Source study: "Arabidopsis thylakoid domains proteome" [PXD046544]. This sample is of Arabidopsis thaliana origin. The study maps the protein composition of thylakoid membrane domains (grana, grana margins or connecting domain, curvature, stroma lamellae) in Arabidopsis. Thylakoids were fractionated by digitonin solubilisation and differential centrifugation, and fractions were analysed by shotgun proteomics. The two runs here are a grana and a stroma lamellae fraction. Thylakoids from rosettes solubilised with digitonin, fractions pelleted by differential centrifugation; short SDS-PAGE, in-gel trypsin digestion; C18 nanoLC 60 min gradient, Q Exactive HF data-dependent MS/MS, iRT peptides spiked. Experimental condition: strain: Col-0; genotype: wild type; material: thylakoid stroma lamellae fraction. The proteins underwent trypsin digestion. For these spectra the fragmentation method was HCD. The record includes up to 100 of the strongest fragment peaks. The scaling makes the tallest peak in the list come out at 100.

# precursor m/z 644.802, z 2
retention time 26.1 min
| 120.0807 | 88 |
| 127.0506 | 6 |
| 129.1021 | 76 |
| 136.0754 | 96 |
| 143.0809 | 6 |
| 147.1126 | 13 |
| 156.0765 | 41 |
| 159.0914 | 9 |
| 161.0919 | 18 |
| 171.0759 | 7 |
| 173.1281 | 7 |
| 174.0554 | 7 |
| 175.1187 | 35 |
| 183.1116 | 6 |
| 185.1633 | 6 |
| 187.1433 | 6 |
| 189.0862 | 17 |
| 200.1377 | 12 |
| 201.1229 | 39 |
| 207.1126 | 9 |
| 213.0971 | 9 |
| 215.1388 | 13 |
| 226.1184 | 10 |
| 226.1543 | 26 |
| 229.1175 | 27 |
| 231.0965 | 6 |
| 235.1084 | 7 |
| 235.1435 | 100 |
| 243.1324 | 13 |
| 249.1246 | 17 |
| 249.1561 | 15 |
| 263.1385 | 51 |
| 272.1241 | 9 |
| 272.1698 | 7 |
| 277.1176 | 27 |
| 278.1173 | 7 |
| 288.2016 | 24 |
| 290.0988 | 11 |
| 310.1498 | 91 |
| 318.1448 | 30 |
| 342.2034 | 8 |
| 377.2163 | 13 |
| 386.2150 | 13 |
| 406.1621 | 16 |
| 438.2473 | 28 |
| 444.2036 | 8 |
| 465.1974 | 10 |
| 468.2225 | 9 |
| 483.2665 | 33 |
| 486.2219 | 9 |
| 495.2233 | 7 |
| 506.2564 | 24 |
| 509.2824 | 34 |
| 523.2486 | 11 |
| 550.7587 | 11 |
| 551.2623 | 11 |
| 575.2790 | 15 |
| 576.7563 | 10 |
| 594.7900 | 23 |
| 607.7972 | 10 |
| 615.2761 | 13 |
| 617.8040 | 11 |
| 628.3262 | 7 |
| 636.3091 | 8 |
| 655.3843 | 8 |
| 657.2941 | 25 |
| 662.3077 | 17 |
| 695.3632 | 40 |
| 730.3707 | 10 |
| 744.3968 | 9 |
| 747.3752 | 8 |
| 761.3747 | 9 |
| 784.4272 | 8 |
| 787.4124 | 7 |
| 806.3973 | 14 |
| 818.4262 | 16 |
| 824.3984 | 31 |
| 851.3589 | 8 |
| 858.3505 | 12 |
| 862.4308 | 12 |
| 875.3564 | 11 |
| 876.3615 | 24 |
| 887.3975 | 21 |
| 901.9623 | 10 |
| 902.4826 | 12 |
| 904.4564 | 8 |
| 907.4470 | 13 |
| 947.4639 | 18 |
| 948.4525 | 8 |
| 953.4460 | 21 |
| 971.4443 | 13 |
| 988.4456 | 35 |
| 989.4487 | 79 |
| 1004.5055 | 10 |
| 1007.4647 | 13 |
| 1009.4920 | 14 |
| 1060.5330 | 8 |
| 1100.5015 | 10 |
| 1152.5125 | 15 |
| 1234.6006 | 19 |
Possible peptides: {"TSFEEWAKPGH": "high, 99%"}
Modifications: none; Elemental formula: C59H81N15O18; Calculated monoisotopic mass: 1287.5884 Da; Cleavages seen: 9 of 10; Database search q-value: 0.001; Protein: Photosystem I P700 chlorophyll a apoprotein A1 (psaA, P56766); Protein positions: 21-31; Residues whose order the peaks leave open: T1-S2
Identified fragments: y1+ +H 156.0765, y2+ +G 213.0971, y3+ +P 310.1498, y4+ +K 438.2473, y5+ +A 509.2824, y6+ +W 695.3632, y7+ +E 824.3984, y8+ +E 953.4460, y9+ +F 1100.5015, y9++ 550.7587, b2+ +TS 189.0862, b4+ +FE 465.1974, b7+ +EWA 851.3589, y7-H2O+ 806.3973, y8-H2O++ 468.2225, b2-H2O+ 171.0759, b3-H2O+ 318.1448, a2+ 161.0919, int. WAK 386.2150, int. FEE 406.1621, imm(F) 120.0807, imm(W) 159.0914, y9++ iso1 551.2623